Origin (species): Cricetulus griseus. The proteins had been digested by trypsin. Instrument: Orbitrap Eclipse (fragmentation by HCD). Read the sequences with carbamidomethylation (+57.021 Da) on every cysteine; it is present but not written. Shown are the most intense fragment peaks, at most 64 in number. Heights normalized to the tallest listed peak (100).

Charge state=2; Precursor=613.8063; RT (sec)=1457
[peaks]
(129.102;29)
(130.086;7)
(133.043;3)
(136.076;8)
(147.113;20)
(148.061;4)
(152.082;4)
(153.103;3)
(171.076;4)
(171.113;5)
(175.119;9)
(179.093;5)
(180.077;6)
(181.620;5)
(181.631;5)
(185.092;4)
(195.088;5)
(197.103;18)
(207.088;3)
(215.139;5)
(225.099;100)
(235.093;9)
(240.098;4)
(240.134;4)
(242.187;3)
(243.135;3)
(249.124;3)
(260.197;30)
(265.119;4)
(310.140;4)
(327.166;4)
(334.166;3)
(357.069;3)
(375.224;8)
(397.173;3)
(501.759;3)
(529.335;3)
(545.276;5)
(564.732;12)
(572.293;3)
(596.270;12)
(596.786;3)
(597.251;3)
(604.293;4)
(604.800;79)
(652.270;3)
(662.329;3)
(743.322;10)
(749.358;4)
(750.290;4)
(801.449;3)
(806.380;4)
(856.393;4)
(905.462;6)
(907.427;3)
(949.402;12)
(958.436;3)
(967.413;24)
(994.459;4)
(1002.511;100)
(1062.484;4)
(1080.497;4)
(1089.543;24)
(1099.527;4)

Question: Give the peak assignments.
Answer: 1002.511: y9; 225.099: b2; 604.800: p-H2O^2+; 260.197: y2; 129.102: y1-H2O; 1089.543: y10; 967.413: b9; 147.113: y1; 197.103: a2; 949.402: b9-H2O; 375.224: y3; 130.086: y1-NH3; 905.462: y8; 545.276: y10^2+; 1062.484: b10-H2O; 1080.497: b10; 185.092: int. SP; 242.187: y2-H2O; 652.270: b6; 207.088: b2-H2O; 501.759: y9^2+

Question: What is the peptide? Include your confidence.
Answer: HSPSENSLDLK (0.99)

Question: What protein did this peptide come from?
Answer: LIM domain and actin binding 1 (Lima1, G3HX69), residues 142 to 152.

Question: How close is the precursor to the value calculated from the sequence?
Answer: Calculated m/z 613.8042 implies an error of +3.4 ppm.